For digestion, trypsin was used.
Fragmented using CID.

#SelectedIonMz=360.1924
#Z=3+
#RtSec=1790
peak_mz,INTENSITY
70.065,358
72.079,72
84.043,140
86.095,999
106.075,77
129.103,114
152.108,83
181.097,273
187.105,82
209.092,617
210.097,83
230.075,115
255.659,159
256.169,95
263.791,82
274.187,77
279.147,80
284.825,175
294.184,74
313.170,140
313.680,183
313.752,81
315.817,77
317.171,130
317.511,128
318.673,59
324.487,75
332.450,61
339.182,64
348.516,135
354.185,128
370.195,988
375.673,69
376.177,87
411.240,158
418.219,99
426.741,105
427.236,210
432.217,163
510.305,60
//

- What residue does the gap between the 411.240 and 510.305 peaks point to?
  The residue matching the gap of 99.065 is valine (V), residue mass 99.068.

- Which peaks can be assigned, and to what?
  {"70.07": "P immonium", "72.08": "V immonium", "84.04": "E-H2O immonium", "86.10": "L/I immonium", "209.09": "b2-H2O", "210.10": "b2-H2O isotope", "230.08": "internal ND", "255.66": "y4++", "274.19": "y2", "284.83": "y7+++", "313.17": "y5++", "354.19": "precursor-H2O+++", "370.20": "y6++", "411.24": "y3", "418.22": "y7-NH3++", "426.74": "y7++", "510.31": "y4"}

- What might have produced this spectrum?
  EPLNDVHVR - secure, 99%